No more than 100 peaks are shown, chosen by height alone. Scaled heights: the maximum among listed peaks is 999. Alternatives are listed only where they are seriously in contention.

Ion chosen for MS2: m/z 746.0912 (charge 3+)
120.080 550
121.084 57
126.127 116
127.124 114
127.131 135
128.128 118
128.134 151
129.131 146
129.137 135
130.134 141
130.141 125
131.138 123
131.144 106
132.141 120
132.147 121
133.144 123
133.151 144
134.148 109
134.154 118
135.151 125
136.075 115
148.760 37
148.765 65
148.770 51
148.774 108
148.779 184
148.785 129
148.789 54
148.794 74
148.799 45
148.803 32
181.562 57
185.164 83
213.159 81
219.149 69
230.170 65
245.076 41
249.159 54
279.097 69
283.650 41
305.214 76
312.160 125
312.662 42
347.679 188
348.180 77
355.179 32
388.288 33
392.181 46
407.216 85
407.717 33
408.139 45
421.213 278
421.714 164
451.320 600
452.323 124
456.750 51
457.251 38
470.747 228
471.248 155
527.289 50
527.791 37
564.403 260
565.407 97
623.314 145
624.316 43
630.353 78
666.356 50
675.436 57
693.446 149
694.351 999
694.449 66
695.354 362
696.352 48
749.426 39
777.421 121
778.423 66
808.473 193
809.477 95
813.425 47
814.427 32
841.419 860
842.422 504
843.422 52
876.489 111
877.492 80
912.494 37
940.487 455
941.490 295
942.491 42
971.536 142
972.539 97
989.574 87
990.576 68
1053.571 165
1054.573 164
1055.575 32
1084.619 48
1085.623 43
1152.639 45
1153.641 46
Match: (tmtpro)-GM(ox)GGAFVLVLYDEIK(tmtpro)
Confidence: more likely than not
Other candidates: (tmtpro)-GM(ox)GGAFVLVLYDELK(tmtpro) (less likely)
Measured neutral mass: 2235.252 Da
Matched peaks (best match):
y1+ +K(tmtpro): 451.32
y2+ +I: 564.40
y3+ +E: 693.45
y4+ +D: 808.47
y5+ +Y: 971.54
y6+ +L: 1084.62
b4+: 623.31
b5+ +A: 694.35
b6+ +F: 841.42
b7+ +V: 940.49
b8+ +L: 1053.57
b9+ +V: 1152.64
y3-H2O+: 675.44
b5-CH4SO+: 630.35
b6-CH4SO+: 777.42
b7-CH4SO+: 876.49
b8-CH4SO+: 989.57
a5+: 666.36
a6+: 813.43
a7+: 912.49
internal VL-CO: 185.16
internal VL: 213.16
internal DE: 245.08
internal YD: 279.10
internal LYD: 392.18
internal YDE: 408.14
immonium F: 120.08
immonium Y: 136.08
intact tag: 305.21
tag reporter: 126.13
tag reporter: 127.12
tag reporter: 127.13
tag reporter: 128.13
tag reporter: 128.13
tag reporter: 129.13
tag reporter: 129.14
tag reporter: 130.13
tag reporter: 130.14
tag reporter: 131.14
tag reporter: 131.14
tag reporter: 132.14
tag reporter: 132.15
tag reporter: 133.14
tag reporter: 133.15
tag reporter: 134.15
tag reporter: 134.15
tag reporter: 135.15
immonium F M+1: 121.08
y1+ M+1: 452.32
y2+ M+1: 565.41
b4+ M+1: 624.32
y3+ M+1: 694.45
b5+ M+1: 695.35
b5+ M+2: 696.35
b6-CH4SO+ M+1: 778.42
y4+ M+1: 809.48
a6+ M+1: 814.43
b6+ M+1: 842.42
b6+ M+2: 843.42
b7-CH4SO+ M+1: 877.49
b7+ M+1: 941.49
b7+ M+2: 942.49
y5+ M+1: 972.54
b8-CH4SO+ M+1: 990.58
b8+ M+1: 1054.57
b8+ M+2: 1055.58
y6+ M+1: 1085.62
b9+ M+1: 1153.64

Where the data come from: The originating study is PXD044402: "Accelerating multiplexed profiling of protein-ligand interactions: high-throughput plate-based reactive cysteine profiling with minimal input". Species of origin: Homo sapiens. The study develops a plate-based, low-input, 18-plex TMT reactive cysteine profiling platform and uses it to screen electrophile libraries and covalent drugs for cysteine engagement in native human cell proteomes. Compound-treated lysates are labelled with a desthiobiotin iodoacetamide probe, multiplexed with TMT, enriched on streptavidin and analysed by LC-MS/MS. Experimental condition: strain: HEK293T; material: cell lysate; extract: DBIA-labelled cysteine peptides, streptavidin enrichment. Proteins were digested with trypsin. Spectra were recorded on Orbitrap Eclipse using HCD fragmentation.